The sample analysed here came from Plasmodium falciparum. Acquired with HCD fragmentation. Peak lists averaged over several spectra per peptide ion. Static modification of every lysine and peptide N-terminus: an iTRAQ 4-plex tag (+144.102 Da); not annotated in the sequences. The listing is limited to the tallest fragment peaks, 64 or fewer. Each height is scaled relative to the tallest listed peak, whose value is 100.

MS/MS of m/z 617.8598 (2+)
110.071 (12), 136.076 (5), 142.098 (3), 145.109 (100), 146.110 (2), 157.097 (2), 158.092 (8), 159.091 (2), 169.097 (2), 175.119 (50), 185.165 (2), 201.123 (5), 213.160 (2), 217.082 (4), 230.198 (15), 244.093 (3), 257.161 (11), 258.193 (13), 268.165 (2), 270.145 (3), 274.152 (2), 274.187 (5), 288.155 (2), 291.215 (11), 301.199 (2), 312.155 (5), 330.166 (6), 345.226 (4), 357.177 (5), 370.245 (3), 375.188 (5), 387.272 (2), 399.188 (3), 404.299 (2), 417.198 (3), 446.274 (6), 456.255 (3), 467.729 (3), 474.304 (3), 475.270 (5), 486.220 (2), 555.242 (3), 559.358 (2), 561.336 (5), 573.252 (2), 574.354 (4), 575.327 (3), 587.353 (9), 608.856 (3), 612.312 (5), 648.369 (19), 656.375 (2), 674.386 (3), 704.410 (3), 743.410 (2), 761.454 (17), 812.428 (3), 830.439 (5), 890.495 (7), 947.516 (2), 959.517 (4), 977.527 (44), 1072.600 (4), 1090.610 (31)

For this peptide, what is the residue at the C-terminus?
Arginine (R).

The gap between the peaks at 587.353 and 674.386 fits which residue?
A residue mass of 87.032, that of serine (S), matches the observed gap of 87.033.

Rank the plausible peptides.
ISEISSSLVR
Confidence: 0.99
Alternatives: n/a

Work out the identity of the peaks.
{"145.109": "cleaved tag", "146.110": "cleaved tag 13C", "158.092": "y1-NH3", "175.119": "y1", "185.165": "internal-LV-CO", "201.123": "internal-IS", "213.160": "internal-LV", "217.082": "internal-SE", "230.198": "a1", "257.161": "y2-NH3", "258.193": "b1", "270.145": "internal-ISS-H2O", "274.187": "y2", "288.155": "internal-ISS", "312.155": "internal-SEI-H2O", "330.166": "internal-SEI", "345.226": "b2", "370.245": "y3-NH3", "375.188": "internal-ISSS", "387.272": "y3", "417.198": "internal-SEIS", "446.274": "a3", "456.255": "b3-H2O", "474.304": "y4", "559.358": "a4", "561.336": "y5", "587.353": "b4", "608.856": "precursor-H2O++", "648.369": "y6", "656.375": "b5-H2O", "674.386": "b5", "743.410": "b6-H2O", "761.454": "y7", "830.439": "b7-H2O", "890.495": "y8", "959.517": "y9-H2O", "977.527": "y9"}